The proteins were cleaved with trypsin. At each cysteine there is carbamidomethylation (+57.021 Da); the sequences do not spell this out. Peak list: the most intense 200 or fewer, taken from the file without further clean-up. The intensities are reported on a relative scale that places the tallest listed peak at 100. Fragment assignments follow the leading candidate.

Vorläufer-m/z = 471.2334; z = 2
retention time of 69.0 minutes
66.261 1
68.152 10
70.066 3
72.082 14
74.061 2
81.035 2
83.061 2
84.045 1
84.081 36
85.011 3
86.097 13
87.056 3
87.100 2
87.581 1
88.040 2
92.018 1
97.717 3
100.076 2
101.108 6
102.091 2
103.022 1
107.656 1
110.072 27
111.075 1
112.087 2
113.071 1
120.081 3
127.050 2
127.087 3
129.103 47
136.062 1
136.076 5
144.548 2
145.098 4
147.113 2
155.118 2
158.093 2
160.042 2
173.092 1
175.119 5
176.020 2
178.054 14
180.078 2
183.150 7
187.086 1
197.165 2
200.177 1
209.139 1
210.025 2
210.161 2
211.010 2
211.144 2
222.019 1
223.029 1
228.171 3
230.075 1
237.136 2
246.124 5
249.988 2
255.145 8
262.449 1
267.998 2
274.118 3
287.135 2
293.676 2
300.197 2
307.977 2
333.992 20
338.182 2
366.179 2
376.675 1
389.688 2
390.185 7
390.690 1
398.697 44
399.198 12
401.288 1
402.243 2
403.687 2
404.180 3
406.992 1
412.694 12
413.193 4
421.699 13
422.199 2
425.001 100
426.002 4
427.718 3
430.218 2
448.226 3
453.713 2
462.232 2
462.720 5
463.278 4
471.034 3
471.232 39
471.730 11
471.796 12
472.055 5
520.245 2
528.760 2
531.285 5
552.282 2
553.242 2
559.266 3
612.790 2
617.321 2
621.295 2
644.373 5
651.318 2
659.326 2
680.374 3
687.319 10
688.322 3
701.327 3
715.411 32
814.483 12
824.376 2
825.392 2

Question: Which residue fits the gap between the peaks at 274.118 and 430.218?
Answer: Peak-to-peak difference 156.100; matches arginine (R), residue mass 156.101.

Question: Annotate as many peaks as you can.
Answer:
imm V: 72.082
imm E-H2O: 84.045
y1-H2O: 100.076
imm H: 110.072
imm H iso1: 111.075
imm R-NH3: 112.087
y2-H2O: 237.136
a2: 246.124
y2: 255.145
b2: 274.118
y3-NH3: 366.179
b6-H2O²⁺: 403.687
b6-NH3²⁺: 404.180
b6²⁺: 412.694
b6²⁺ iso1: 413.193
y6²⁺: 427.718
b3: 430.218
p-H2O²⁺: 462.232
p-NH3²⁺: 462.720
p²⁺: 471.232
p²⁺ iso1: 471.730
b4: 559.266
y5-NH3: 651.318
a5: 659.326
b5: 687.319
b5 iso1: 688.322
b6: 824.376

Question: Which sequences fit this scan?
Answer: SWREQHV
Posterior probability: 0.99
Looks chimeric with: KVAIENLR/2 at m/z 471.79, with y1 175.119, b2 228.171, y3 402.243, y4 531.285, y5 644.373, y6 715.411, y7 814.483